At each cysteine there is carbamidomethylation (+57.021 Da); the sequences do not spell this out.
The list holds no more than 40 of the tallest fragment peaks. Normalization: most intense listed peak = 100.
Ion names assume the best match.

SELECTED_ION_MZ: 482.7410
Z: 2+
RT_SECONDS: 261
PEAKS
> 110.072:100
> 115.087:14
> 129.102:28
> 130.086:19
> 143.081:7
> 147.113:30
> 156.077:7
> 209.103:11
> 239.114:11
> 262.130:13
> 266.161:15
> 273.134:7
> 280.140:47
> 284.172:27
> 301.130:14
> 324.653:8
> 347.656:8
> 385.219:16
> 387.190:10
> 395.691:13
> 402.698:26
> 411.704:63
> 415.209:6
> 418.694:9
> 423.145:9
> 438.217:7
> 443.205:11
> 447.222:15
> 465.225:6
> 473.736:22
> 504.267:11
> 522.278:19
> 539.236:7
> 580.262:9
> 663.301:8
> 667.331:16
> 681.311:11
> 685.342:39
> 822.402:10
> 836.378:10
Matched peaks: 147.113 y1 +K, 284.172 y2 +H, 385.219 y3 +T, 522.278 y4 +H, 685.342 y5 +Y, 822.402 y6 +H, 411.704 y6^2, 447.222 y7^2 +A, 143.081 b2 +AA, 280.140 b3 +H, 443.205 b4 +Y, 580.262 b5 +H, 681.311 b6 +T, 129.102 y1-18, 130.086 y1-17, 266.161 y2-18, 504.267 y4-18, 667.331 y5-18, 402.698 y6-18^2, 438.217 y7-18^2, 262.130 b3-18, 663.301 b6-18, 115.087 a2, 415.209 a4, 473.736 p-18^2, 209.103 int. AH, 239.114 int. HT, 273.134 int. HY-28, 301.130 int. HY, 539.236 int. HYHT, 110.072 imm(H)
Call: AAHYHTHK
Confidence in the match: confident, 99%
Also possible: none in contention
Formula: C43H61N15O11
Precursor mass error: -0.1 ppm
Explained intensity: 89%
Source protein: Protein S100-A12 (S100A12, P80511)
Taxon: Homo sapiens
Stretches of unproven order: none

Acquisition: Taxon: Homo sapiens. The proteins were cleaved with trypsin. Precursors were fragmented using HCD.